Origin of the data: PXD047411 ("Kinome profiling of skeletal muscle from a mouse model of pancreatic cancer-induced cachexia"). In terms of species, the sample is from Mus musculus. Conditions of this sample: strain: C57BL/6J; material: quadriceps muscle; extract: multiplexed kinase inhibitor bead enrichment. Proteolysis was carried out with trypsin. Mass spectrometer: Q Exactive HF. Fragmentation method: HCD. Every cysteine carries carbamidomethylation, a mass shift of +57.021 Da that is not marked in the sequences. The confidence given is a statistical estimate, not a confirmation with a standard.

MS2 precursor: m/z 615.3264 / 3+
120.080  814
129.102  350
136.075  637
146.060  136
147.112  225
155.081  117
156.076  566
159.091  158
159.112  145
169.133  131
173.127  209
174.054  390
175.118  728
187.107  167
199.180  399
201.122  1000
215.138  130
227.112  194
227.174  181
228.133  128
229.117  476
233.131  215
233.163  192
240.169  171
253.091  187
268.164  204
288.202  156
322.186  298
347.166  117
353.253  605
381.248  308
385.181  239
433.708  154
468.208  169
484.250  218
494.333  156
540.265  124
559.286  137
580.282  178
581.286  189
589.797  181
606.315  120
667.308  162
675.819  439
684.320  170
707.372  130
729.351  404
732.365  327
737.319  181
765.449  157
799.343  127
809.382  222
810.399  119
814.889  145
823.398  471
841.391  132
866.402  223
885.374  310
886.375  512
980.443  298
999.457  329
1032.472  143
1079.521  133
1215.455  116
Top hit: LIT(-h2o)AIGDVVNHDPAVGDR (prob. 85%)
Modified residues: dehydration on T3 | Formula: C80H130N24O26 | Calculated monoisotopic mass: 1842.9588 Da | Bond coverage: 10 of 17 | Precursor neutral mass: 1842.957 Da
What each peak is:
| m/z | ion |
|---|---|
| 175.118 | y1 |
| 199.180 | a2 |
| 227.174 | b2 |
| 228.133 | internal-AVG |
| 268.164 | internal-IT(-h2o)A |
| 347.166 | y3 |
| 353.253 | a4 |
| 381.248 | b4 |
| 433.708 | y8^2+ |
| 494.333 | b5 |
| 540.265 | y10^2+ |
| 581.286 | y11-17^2+ |
| 589.797 | y11^2+ |
| 667.308 | y13-17^2+ |
| 675.819 | y13^2+ |
| 729.351 | y7 |
| 732.365 | y14^2+ |
| 765.449 | b8 |
| 866.402 | y8 |
| 980.443 | y9 |
| 1079.521 | y10 |